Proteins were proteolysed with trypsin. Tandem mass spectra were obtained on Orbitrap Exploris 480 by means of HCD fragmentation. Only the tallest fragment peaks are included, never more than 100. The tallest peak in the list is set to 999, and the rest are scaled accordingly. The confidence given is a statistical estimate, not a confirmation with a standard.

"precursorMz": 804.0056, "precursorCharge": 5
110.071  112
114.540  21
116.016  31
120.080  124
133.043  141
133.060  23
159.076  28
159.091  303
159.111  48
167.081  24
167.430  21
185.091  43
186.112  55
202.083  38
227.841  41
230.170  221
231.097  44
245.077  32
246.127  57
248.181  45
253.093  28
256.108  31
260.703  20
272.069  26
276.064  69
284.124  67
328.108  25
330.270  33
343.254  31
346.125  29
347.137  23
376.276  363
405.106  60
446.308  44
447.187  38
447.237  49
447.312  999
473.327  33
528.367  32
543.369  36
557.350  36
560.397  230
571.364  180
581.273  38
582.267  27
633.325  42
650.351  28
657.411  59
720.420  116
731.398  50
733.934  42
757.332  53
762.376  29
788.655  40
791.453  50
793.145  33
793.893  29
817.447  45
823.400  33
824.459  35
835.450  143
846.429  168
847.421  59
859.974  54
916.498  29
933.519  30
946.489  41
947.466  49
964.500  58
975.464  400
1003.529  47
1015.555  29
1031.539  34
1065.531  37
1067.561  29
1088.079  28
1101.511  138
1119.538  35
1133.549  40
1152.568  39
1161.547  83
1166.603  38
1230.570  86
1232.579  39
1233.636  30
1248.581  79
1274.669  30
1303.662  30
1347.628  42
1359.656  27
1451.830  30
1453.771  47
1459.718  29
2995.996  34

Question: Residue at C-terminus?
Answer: Lysine [K].

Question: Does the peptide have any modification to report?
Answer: Yes. Present: a TMT 6/10/11-plex tag on the N-terminus, succinylation on K2, carbamidomethylation on C3, a TMT 6/10/11-plex tag on K13, carbamidomethylation on C16, carbamidomethylation on C25 and a TMT 6/10/11-plex tag on K28.

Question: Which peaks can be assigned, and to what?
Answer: y1 +K(tmt) (376.28), y2 +A (447.31), y3 +I (560.40), y4 +C(cam) (720.42), y5 +D (835.45), y6 +E (964.50), y7 +T (1065.53), y8 +T (1166.60), b1 +(tmt)-L (343.25), b2 +K(succ) (571.36), b3 +C(cam) (731.40), b4 +D (846.43), b5 +E (975.46), b6 +W (1161.55), b6++ (581.27), b7 +S (1248.58), b8 +V (1347.63), b13++ (1031.54), b14++ +I (1088.08), y5-H2O (817.45), y6-H2O (946.49), y6-NH3 (947.47), b7-H2O (1230.57), a2 (543.37), a6 (1133.55), int. SA (159.08), int. NS (202.08), int. ET (231.10), int. DE (245.08), int. C(cam)D (276.06), int. TED (346.13), int. C(cam)VS (347.14), int. C(cam)DE (405.11), int. GK(tmt)I (528.37), int. GK(tmt)IE (657.41), immonium C(cam) (133.04), immonium W (159.09), intact tag (230.17)

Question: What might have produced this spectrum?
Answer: (tmt)-LK(succ)C(cam)DEWSVNSVGK(tmt)IEC(cam)VSAETTEDC(cam)IAK(tmt)
Confidence: 0.90
Other candidates: none found

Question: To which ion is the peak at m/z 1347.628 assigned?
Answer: m/z 1347.628, ion b8, the first 8 residues (LKCDEWSV), charge 1+.

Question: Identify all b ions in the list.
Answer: b1, b2, b3, b4, b5, b6, b7, b8, b13 and b14.

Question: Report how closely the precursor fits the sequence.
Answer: The theoretical value, m/z 804.0039, yields a relative error of +2.1 ppm.